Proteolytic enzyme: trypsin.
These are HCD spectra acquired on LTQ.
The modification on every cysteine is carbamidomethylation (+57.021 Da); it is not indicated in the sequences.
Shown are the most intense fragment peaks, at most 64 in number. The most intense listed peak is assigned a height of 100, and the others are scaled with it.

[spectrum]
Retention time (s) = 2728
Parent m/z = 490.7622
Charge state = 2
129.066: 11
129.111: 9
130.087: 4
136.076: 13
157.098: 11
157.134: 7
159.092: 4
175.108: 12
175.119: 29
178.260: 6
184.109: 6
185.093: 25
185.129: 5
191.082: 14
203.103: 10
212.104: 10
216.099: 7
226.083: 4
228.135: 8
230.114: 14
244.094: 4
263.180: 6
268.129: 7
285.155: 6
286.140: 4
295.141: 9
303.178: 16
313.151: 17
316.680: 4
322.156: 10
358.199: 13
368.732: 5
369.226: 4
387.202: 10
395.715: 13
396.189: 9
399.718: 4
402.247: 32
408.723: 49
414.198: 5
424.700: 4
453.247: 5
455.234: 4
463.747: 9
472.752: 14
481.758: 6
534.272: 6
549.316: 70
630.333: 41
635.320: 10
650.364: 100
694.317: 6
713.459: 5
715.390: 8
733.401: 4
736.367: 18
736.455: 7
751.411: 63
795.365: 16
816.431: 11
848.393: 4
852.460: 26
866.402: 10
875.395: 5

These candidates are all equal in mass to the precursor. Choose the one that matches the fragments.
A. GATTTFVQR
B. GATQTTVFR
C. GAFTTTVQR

Option A. Ion types: b and y; matched: 9 for A, 5 for B and 5 for C.

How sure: 0.99
Assigned peaks: 650.364 = y5 | 549.316 = y4 | 751.411 = y6 | 402.247 = y3 | 175.119 = y1 | 852.460 = y7 | 185.093 = int(TT-H2O) | 313.151 = b4-H2O | 303.178 = y2 | 230.114 = b3 | 175.108 = int(TT-CO) | 129.066 = b2 | 203.103 = int(TT) | 212.104 = b3-H2O | 228.135 = int(VQ) | 481.758 = parent-H2O++ | 453.247 = y8-H2O++ | 414.198 = b5-H2O | 316.680 = y5-H2O++ | 733.401 = y6-H2O